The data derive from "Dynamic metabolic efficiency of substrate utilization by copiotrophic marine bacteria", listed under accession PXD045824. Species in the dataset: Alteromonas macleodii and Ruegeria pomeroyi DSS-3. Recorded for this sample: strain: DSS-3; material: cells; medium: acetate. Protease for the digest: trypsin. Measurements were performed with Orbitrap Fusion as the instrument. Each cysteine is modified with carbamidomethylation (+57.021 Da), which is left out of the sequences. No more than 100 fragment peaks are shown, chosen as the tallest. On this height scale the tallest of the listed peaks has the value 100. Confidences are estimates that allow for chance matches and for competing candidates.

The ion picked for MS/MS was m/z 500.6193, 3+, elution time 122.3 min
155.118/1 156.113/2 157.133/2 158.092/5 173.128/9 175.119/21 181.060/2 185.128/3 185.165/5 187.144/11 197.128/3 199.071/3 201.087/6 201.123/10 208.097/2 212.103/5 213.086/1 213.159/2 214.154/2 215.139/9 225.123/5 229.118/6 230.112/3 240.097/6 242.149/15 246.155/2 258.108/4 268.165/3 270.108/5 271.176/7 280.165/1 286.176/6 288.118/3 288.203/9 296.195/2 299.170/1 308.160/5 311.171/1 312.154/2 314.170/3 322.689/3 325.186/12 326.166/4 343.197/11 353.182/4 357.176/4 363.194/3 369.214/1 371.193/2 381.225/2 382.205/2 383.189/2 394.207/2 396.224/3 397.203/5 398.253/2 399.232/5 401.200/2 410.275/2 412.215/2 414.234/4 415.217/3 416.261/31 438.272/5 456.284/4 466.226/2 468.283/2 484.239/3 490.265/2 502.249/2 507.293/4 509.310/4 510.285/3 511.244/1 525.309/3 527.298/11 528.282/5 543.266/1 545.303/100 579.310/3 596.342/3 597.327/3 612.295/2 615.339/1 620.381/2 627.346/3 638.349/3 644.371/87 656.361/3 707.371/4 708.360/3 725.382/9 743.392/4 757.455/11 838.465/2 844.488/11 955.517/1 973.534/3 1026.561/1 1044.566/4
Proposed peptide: LQTLAESLVEQLR
Probability correct: 99%
Chemical formula: C65H114N18O22
Precursor mass error: +0.4 ppm
Explained intensity: 84%
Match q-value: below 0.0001
From protein: Parvulin-like PPIase (SPO2456, Q5LQN2)
Residues: 392-404
Fragment annotation: 545.303: y4; 644.371: y5; 416.261: y3; 175.119: y1; 242.149: b2; 325.186: b3-H2O; 187.144: TL-CO internal; 343.197: b3; 527.298: y4-H2O; 757.455: y6; 844.488: y7; 201.123: SL internal; 173.128: SL-CO internal; 288.203: y2; 725.382: b7-H2O; 215.139: TL internal; 271.176: y2-NH3; 286.176: TLA internal; 240.097: EQ-H2O internal; 201.087: AE internal; 229.118: VE internal; 528.282: y4-NH3; 399.232: y3-NH3; 158.092: y1-NH3; 212.103: QT-H2O internal; 438.272: b4-H2O; 225.123: b2-NH3; 270.108: AES-H2O internal; 185.165: LV-CO internal; 1044.566: y9; 258.108: EQ internal; 357.176: VEQ internal; 509.310: b5-H2O; 743.392: b7; 414.234: y7-NH3++; 353.182: EQL-H2O internal; 456.284: b4; 415.217: TLAE internal; 638.349: b6-H2O; 322.689: y5++; 230.112: QT internal; 627.346: y5-NH3; 288.118: AES internal; 973.534: y8; 268.165: TLA-H2O internal; 314.170: LAE internal; 656.361: b6; 197.128: TL-H2O internal; 185.128: LA internal; 838.465: b8-H2O; 398.253: y3-H2O; 214.154: a2; 371.193: EQL internal; 401.200: LAES internal; 213.159: LV internal; 157.133: LA-CO internal; 1026.561: y9-H2O; 955.517: y8-H2O